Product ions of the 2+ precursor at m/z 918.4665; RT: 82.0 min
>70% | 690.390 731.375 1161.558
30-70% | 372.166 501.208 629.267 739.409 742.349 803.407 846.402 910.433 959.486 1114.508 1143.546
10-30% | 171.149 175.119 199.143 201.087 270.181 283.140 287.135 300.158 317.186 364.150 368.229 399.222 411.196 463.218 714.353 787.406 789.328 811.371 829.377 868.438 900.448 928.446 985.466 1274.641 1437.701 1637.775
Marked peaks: 171.15: a2+; 175.12: y1+; 199.14: b2+; 201.09: internal AE; 270.18: b3+; 287.14: internal TGQ; 364.15: internal AEY; 399.22: b4+; 463.22: internal VAEY; 714.35: y7-NH3+; 731.38: y7+; 829.38: y8-NH3+; 846.40: y8+; 959.49: y9+; 1143.55: y10-H2O+; 1161.56: y10+; 1274.64: y11+; 1437.70: y12+; 1637.78: y14+
Putative IDs:
1. VVAEYIW(ox)IDGTGQNVR: highly likely, 90%
Mods: oxidation on W7
Formula: C82H126N22O26
Theoretical neutral mass: 1834.9214 Da
Cleavages seen: 9 of 15
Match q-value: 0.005
From protein: Glutamine synthetase (g.12758, A0A1B6FKB6)
Observed mass: 1834.918 Da
Stretches of unproven order: G10-V15

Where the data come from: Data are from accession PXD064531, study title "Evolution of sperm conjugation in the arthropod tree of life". Sample conditions: organism: Cuerna striata; material: spermatostyles (pooled from several males); extract: SDS-PAGE gel slice, in-gel tryptic digest; fraction: gel slice 3. Protease used: trypsin. What were the spectra measured on? Orbitrap Fusion Lumos.